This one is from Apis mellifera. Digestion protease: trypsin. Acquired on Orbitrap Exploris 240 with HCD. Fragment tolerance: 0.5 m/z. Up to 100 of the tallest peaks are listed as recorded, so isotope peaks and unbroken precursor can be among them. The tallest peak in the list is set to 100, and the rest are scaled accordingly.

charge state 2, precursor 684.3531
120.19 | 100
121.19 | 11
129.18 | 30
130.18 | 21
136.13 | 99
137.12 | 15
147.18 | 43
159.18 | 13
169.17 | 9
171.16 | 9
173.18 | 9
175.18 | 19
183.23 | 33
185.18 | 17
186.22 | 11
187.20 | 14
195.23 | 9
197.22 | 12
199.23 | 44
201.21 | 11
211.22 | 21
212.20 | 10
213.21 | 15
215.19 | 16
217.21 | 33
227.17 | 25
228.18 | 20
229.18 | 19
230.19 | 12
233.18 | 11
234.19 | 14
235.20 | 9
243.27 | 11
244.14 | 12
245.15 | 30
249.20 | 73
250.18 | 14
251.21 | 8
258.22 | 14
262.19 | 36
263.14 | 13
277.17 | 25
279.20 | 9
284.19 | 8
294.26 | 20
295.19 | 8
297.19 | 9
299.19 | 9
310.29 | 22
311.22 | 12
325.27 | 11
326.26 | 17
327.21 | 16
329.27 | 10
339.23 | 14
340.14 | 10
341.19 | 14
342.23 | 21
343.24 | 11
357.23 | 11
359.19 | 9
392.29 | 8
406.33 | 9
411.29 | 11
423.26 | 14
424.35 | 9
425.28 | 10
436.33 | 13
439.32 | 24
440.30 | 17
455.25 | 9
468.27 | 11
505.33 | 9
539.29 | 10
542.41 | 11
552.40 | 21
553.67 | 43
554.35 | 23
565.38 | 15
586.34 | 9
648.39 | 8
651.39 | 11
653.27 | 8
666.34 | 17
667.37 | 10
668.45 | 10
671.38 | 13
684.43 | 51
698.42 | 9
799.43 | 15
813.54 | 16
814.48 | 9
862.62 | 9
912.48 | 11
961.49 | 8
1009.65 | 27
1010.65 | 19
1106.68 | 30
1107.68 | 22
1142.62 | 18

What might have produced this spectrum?
FNPPLQETFFK (very high)

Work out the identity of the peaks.
- y1-18, 129.18
- y1, 147.18
- a2, 234.19
- b2-18, 244.14
- b2-17, 245.15
- b2, 262.19
- y2, 294.26
- b3-18, 341.19
- b3-17, 342.23
- b3, 359.19
- y3-18, 423.26
- b4-17, 439.32
- y4, 542.41
- b5-17, 552.40
- y9^2, 553.67
- y5, 671.38
- y6, 799.43
- y7, 912.48
- y8, 1009.65
- y8+i, 1010.65
- y9, 1106.68
- y9+i, 1107.68